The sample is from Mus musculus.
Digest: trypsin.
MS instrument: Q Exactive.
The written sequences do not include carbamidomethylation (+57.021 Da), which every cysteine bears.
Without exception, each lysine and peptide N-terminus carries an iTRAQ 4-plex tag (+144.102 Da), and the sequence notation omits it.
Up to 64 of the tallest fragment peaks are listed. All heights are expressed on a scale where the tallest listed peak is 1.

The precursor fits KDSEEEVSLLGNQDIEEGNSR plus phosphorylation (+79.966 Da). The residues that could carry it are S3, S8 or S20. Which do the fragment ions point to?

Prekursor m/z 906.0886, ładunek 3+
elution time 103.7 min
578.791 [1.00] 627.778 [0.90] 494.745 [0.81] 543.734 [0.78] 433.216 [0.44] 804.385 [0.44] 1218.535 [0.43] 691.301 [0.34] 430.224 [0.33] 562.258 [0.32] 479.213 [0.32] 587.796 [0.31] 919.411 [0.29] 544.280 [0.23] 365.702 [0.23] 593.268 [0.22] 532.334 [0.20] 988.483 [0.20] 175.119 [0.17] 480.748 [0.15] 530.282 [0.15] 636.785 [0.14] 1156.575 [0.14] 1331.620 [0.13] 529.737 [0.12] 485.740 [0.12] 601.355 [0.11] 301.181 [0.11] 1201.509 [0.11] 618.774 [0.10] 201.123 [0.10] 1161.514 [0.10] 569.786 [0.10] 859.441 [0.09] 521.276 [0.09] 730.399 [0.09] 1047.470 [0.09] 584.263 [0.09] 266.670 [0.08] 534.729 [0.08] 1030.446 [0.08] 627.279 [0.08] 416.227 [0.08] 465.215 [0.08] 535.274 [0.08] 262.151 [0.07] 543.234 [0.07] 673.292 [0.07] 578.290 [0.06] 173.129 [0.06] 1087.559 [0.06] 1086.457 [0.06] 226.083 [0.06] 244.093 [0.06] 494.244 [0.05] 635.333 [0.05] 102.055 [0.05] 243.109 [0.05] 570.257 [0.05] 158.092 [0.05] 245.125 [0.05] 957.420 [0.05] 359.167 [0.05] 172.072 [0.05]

Result: site S3, KDS[Phospho]EEEVSLLGNQDIEEGNSR. Putting the modification on S3 matches b5 2+ at 479.213, b6 2+ at 543.734 and b7 2+ at 593.268; putting it on S8 does not. S3 fits y4 at 433.216, b6 2+ at 543.734 and y7 at 804.385; the alternative, S20, fails to.

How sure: 99%
What each peak is:
102.06: imm. E
158.09: y1-NH3
172.07: internal GN
173.13: internal SL-CO
175.12: y1
201.12: internal SL
243.11: internal NQ
244.09: internal QD
245.13: y2-NH3
262.15: y2
266.67: b2 2+
301.18: b3-H3PO4 2+
359.17: y3-NH3
365.70: b4-H3PO4 2+
430.22: b5-H3PO4 2+
433.22: y4
479.21: b5 2+
494.75: b6-H3PO4 2+
532.33: b2
534.73: b6-H2O 2+
543.73: b6 2+
544.28: b7-H3PO4 2+
562.26: y5
584.26: b7-H2O 2+
587.80: b8-H3PO4 2+
593.27: b7 2+
601.36: b3-H3PO4
627.78: b8-H2O 2+
636.79: b8 2+
673.29: y6-H2O
691.30: y6
730.40: b4-H3PO4
804.39: y7
859.44: b5-H3PO4
919.41: y8
957.42: b5
988.48: b6-H3PO4
1030.45: y9-NH3
1047.47: y9
1086.46: b6
1087.56: b7-H3PO4
1161.51: y10
1201.51: y11-NH3
1218.54: y11
1331.62: y12